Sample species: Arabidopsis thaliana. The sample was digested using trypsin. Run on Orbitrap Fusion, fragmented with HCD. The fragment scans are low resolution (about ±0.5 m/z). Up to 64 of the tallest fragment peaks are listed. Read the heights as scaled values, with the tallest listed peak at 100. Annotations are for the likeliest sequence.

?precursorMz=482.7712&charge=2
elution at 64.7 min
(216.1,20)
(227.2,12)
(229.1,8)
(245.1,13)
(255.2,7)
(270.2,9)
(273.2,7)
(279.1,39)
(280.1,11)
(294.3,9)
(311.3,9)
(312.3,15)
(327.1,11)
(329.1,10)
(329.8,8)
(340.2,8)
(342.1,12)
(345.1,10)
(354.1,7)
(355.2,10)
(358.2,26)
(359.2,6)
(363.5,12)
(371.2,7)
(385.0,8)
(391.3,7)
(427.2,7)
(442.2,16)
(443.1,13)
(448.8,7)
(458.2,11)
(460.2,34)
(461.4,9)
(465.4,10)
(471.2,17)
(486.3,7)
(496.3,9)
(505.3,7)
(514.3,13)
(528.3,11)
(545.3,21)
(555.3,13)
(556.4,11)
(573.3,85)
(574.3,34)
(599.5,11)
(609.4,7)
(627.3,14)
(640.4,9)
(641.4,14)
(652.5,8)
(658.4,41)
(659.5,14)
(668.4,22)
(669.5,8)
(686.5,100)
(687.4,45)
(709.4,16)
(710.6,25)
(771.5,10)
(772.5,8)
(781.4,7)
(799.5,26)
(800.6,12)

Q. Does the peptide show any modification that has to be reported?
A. Modifications to report: none.

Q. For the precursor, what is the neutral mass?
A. A neutral mass of 963.528 Da follows from (m/z − 1.00728) × 2.

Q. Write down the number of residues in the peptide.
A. The peptide is 8 residues long.

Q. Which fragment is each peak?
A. y2+ 279.1; y4+ 505.3; b2+ 216.1; b3+ 345.1; b4+ 460.2; b5+ 573.3; b6+ 686.5; b7+ 799.5; b3-H2O+ 327.1; b4-H2O+ 442.2; b5-H2O+ 555.3; b6-H2O+ 668.4; b7-H2O+ 781.4; b4+ iso1 461.4; b5+ iso1 574.3; b6-H2O+ iso1 669.5; b6+ iso1 687.4; b7+ iso1 800.6

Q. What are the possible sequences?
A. SKEDILLF
Confidence in the match: 99%